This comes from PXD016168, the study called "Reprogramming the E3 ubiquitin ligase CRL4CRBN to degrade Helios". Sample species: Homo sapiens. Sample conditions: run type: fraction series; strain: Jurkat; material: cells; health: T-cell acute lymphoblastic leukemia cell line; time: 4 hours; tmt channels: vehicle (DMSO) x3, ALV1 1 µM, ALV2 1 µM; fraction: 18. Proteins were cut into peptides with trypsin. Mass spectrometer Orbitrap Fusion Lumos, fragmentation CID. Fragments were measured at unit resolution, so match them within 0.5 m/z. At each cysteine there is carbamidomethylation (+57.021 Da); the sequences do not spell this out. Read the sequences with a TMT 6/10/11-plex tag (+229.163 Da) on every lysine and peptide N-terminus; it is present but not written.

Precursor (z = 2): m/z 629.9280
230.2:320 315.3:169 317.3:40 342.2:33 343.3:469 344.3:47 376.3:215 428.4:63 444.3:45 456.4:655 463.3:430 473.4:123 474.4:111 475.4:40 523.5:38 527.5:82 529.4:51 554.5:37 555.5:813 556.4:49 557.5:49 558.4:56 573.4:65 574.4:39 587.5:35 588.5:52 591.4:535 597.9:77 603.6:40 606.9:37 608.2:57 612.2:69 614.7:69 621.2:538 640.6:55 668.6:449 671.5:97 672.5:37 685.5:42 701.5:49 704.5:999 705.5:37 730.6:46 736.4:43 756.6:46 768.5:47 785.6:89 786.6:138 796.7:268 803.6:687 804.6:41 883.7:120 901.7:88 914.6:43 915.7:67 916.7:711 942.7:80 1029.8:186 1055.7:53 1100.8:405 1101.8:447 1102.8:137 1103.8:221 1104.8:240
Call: LLVLQSK
Assignment confidence: tentative
Lower-ranked matches: ILVLQSK - tentative
The I/L forms fit the peaks equally well.
Matched peaks (first sequence):
230.2 320 none
315.3 169 a1
317.3 40 none
342.2 33 none
343.3 469 b1
344.3 47 none
376.3 215 y1
428.4 63 a2
444.3 45 none
456.4 655 b2
463.3 430 y2
473.4 123 none
474.4 111 none
475.4 40 none
523.5 38 none
527.5 82 a3
529.4 51 none
554.5 37 none
555.5 813 b3
556.4 49 b3+i
557.5 49 none
558.4 56 none
573.4 65 y3-18
574.4 39 none
587.5 35 none
588.5 52 none
591.4 535 y3
597.9 77 none
603.6 40 none
606.9 37 none
608.2 57 none
612.2 69 none
614.7 69 none
621.2 538 precursor-18^2
640.6 55 a4
668.6 449 b4
671.5 97 none
672.5 37 none
685.5 42 none
701.5 49 none
704.5 999 y4
705.5 37 y4+i
730.6 46 none
736.4 43 none
756.6 46 none
768.5 47 none
785.6 89 y5-18
786.6 138 y5-17
796.7 268 b5
803.6 687 y5
804.6 41 y5+i
883.7 120 b6
901.7 88 none
914.6 43 none
915.7 67 none
916.7 711 y6
942.7 80 none
1029.8 186 none
1055.7 53 none
1100.8 405 none
1101.8 447 none
1102.8 137 none
1103.8 221 none
1104.8 240 none